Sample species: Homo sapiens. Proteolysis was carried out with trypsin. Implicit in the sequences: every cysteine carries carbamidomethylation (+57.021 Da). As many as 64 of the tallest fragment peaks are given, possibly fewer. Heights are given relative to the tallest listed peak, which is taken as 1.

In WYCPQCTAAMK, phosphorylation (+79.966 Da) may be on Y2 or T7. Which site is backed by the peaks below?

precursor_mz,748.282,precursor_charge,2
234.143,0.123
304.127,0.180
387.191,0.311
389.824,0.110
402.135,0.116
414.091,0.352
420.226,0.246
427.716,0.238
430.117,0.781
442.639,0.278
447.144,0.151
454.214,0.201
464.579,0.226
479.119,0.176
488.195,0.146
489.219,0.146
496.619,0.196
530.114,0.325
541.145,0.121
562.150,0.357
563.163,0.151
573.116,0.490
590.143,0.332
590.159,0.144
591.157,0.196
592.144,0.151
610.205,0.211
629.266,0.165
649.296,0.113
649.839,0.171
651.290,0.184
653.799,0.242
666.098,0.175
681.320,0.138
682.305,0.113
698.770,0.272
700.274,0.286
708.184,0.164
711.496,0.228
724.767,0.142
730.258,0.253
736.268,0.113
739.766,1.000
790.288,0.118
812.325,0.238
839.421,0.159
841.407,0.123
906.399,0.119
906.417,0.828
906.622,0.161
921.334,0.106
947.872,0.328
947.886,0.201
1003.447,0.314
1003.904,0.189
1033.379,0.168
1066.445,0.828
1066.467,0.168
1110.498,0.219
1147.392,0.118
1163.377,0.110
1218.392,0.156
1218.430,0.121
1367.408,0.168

Supporting ion data: b2 at 430.117, y8 at 906.417 and y9 at 1066.445. Fit: Y2, not T7. The modification sits at Y2, so the peptide is WY[Phospho]CPQCTAAMK.

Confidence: very strong, 99%
Peak identities:
m/z 420.23: y4
m/z 906.42: y8
m/z 1066.45: y9
m/z 430.12: b2
m/z 590.14: b3
m/z 562.15: a3
m/z 739.77: p-NH3^2+